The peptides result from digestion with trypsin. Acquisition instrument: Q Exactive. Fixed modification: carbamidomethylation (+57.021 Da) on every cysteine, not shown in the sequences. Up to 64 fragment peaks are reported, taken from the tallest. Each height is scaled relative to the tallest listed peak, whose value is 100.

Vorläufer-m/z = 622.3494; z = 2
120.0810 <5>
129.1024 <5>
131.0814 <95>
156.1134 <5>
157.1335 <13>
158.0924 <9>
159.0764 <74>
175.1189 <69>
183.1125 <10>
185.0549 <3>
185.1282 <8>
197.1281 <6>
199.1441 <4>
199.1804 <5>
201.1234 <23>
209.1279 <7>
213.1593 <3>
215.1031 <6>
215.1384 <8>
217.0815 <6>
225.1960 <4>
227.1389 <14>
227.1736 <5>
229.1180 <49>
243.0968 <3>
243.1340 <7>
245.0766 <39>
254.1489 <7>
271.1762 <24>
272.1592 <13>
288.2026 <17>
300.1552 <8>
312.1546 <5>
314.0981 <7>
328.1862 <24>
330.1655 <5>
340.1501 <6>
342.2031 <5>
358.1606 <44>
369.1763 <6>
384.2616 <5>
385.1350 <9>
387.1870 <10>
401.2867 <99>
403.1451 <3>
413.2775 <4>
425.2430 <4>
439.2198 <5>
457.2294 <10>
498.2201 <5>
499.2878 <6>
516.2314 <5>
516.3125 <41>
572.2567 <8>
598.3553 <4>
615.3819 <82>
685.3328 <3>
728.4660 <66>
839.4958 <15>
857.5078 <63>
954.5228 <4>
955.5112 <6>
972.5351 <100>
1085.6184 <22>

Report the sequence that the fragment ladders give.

Neutral mass 1242.684 Da (precursor m/z 622.3494, 2+).

y series, read from the C-terminus, beginning at water plus a proton (19.018):
y1 175.1189: +156.1011 = R
y2 288.2026: +113.0837 = L/I
y3 401.2867: +113.0841 = L/I
y4 516.3125: +115.0258 = D
y5 615.3819: +99.0694 = V
y6 728.4660: +113.0841 = L/I
y7 857.5078: +129.0418 = E
y8 972.5351: +115.0273 = D
y9 1085.6184: +113.0833 = L/I
Beyond the last y ion, up to the whole peptide (MH+): 158.07 = possibly A + S, or G + T (order not shown)

b fragments, read from the N-terminus, starting with one proton (1.007):
b2 159.0764: +158.0691 = possibly A + S, or G + T (order not shown)
b3 272.1592: +113.0828 = L/I
b4 387.1870: +115.0278 = D
b5 516.2314: +129.0444 = E

From these steps alone: (158.0691 Da)LDELVDLLR. Each L may be isoleucine.

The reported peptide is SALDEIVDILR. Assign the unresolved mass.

The gap of 158.0691 is SA, calculated 158.069.
Calculated mass 1242.682 Da; observed 1242.684 Da.

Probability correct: 99%
Annotation:
175.1189 → y1
288.2026 → y2
401.2867 → y3
516.3125 → y4
615.3819 → y5
728.4660 → y6
857.5078 → y7
972.5351 → y8
1085.6184 → y9
159.0764 → b2
272.1592 → b3
387.1870 → b4
516.2314 → b5
158.0924 → y1-17
271.1762 → y2-17
384.2616 → y3-17
499.2878 → y4-17
598.3553 → y5-17
839.4958 → y7-18
954.5228 → y8-18
955.5112 → y8-17
254.1489 → b3-18
369.1763 → b4-18
498.2201 → b5-18
131.0814 → a2
157.1335 → internal-AL-28
185.1282 → internal-AL
199.1804 → internal-IL-28
201.1234 → internal-LD-28
213.1593 → internal-IV
215.1031 → internal-VD
215.1384 → internal-EI-28
217.0815 → internal-DE-28
227.1736 → internal-IL
229.1180 → internal-LD
243.1340 → internal-EI
245.0766 → internal-DE
300.1552 → internal-ALD
328.1862 → internal-IVD
340.1501 → internal-LDE-18
342.2031 → internal-EIV
358.1606 → internal-LDE
457.2294 → internal-DEIV